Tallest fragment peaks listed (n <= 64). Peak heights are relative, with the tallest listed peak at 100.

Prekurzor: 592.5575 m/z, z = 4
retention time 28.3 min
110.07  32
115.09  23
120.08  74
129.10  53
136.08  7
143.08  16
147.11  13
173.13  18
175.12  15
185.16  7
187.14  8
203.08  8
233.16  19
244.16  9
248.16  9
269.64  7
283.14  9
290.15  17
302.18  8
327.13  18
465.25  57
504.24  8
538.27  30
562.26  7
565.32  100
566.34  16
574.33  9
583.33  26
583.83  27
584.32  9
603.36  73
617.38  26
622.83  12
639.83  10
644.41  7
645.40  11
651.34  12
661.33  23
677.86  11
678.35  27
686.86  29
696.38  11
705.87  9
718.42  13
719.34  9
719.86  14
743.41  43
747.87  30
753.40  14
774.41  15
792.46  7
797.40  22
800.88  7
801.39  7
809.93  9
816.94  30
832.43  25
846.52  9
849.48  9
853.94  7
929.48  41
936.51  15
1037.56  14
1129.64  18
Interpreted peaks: immonium H at 110.07, immonium F at 120.08, immonium Y at 136.08, y1 at 175.12, b3-NH3 at 283.14, y5(2+) at 302.18, int(PGGD) at 327.13, y9(2+) at 465.25, b5 at 562.26, y5 at 603.36, b12(2+) at 651.34, b6 at 661.33, b13(2+) at 719.86, y14(2+) at 747.87, b7 at 774.41, y15(2+) at 797.40, y8 at 832.43, y16(2+) at 853.94, y9 at 929.48
Proposed peptide: NGKFDVLVGHYAHPGGDPAFIR, high
Modifications: none | Chemical formula: C109H159N31O29 | Calculated mass: 2366.1920 Da | Share of listed intensity explained: 38% | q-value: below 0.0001 | Protein match: Aminotransferase class I and II (Amuc_1487, B2UL36) | Residues: 63-84 | Species: Akkermansia muciniphila | Measured neutral mass: 2366.201 Da | Order not fixed by the main ion series: N1-D5, G9-A12, G15-D17, P18-I21
Apparently also in the isolation window: AAFLQDPGEKTPVFVR (3+), giving b2 at 143.08, b3 at 290.15, y5 at 617.38, y6 at 718.42, y7 at 846.52, y10 at 1129.64

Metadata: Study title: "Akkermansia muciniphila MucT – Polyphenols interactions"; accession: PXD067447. The biological source of the sample is Akkermansia muciniphila ATCC BAA-835. Recorded for this sample: strain: MucT (ATCC BAA-835); material: cells; medium: basal medium; treatment: vehicle control; time: 12 h. Digestion of the proteins employed trypsin. Instrument and fragmentation method: Orbitrap Exploris 480, HCD.